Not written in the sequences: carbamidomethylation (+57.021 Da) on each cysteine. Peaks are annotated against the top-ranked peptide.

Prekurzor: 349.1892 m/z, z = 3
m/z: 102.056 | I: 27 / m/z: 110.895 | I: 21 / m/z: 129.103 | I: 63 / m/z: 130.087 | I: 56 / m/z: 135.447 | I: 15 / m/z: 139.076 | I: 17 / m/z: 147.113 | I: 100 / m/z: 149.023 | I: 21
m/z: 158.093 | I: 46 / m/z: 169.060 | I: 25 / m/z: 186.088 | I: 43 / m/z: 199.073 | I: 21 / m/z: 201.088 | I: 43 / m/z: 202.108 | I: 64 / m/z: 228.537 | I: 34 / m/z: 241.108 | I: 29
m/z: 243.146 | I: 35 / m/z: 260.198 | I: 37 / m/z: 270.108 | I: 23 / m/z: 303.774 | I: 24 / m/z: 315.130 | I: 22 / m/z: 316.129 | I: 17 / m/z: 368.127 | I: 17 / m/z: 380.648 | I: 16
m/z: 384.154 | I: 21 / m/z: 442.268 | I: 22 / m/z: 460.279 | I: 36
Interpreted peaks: y1 (147.113); y2 (260.198); y4 (460.279); b2 (186.088); b3 (315.130); y1-H2O (129.103); y1-NH3 (130.087); y4-H2O (442.268); b2-NH3 (169.060); b4-H2O (384.154); a2 (158.093); internal AE (201.088); imm. E (102.056)
Sequences that fit: {"NAESAIEALK": "99%"}
PTMs: none | Chemical formula: C44H76N12O17 | Calculated mass: 1044.5451 Da | From protein: Calcium-transporting ATPase sarcoplasmic/endoplasmic reticulum type (SERCA, P22700) | Observed mass: 1044.546 Da

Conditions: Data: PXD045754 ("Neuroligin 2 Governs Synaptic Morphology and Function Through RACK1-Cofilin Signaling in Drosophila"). Species sampled: Drosophila melanogaster. Sample details: extract: affinity pull-down. Enzyme: trypsin. The instrument was Q Exactive, and the fragmentation method was HCD.